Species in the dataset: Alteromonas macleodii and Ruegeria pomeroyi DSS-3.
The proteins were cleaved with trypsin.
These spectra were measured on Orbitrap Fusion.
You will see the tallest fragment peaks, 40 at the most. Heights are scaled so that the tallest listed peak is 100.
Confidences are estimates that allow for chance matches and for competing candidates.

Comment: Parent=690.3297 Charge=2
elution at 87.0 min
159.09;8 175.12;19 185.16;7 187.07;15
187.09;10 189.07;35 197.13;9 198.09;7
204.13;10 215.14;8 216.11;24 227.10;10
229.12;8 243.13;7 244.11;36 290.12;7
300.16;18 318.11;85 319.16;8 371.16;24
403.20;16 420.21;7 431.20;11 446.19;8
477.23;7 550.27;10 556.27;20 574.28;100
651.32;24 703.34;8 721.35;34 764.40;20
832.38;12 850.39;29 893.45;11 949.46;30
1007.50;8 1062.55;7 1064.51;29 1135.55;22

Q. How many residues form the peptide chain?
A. 13 residues long.

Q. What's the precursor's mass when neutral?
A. The m/z less the proton mass (1.00728), all multiplied by 2, is 1378.645 Da.

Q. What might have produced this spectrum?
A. MGEIVEFPGTDGK
Confidence in the match: 99%
Other possibilities: none in contention

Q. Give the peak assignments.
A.
mz,ion
187.07,internal-GE
189.07,b2
204.13,y2
215.14,internal-EI-CO
229.12,internal-VE
243.13,internal-EI
290.12,a3
300.16,internal-GEI
318.11,b3
319.16,y3
371.16,internal-PGTD
403.20,a4
420.21,y4
431.20,b4
477.23,y5
556.27,y6-H2O
574.28,y6
703.34,y7-H2O
721.35,y7
832.38,y8-H2O
850.39,y8
949.46,y9
1062.55,y10

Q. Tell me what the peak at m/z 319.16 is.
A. It is y3 at m/z 319.16: the last 3 residues (DGK), charge 1+.

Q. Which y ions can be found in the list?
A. y2, y3, y4, y5, y6, y7, y8, y9 and y10.